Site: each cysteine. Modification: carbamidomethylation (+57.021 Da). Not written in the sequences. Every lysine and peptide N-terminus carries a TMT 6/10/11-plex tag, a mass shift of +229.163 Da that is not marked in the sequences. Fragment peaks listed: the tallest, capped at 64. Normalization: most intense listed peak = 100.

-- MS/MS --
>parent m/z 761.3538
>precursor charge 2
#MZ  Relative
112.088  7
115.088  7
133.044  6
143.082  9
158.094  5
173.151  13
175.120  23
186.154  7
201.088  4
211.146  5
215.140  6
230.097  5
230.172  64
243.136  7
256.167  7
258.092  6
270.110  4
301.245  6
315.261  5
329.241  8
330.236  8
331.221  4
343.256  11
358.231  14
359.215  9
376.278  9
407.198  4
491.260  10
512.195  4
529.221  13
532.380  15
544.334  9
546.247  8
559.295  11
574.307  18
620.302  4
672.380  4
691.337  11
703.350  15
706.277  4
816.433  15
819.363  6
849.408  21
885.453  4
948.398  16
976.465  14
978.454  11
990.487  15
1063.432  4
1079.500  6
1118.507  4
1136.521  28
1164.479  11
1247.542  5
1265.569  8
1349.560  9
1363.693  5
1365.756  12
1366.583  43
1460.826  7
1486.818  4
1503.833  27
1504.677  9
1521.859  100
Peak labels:
112.088 → imm. R-NH3
133.044 → imm. C(cam)
158.094 → y1-NH3
175.120 → y1
230.172 → whole tag
330.236 → a1
358.231 → b1
529.221 → y4-NH3
546.247 → y4
574.307 → b3
703.350 → b4
706.277 → y5
816.433 → b5
819.363 → y6
948.398 → y7
976.465 → b6
1063.432 → y8
1164.479 → y9
Putative IDs:
- QTDELCPCNR, 99%
Matched intensity: 32% | Cleavages seen: 7 of 9 | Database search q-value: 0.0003 | Protein's organism: Cupriavidus necator | Precursor neutral mass: 1520.693 Da | Order not shown by the fragments: P7-N9

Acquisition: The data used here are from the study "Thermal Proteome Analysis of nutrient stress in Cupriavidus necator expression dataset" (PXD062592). Taxon: Cupriavidus necator H16. Peptides were generated by digestion with trypsin. The measurements were made on Q Exactive. Peaks come from MaxQuant's processed lists, in which most multiply charged fragments are given as 1+.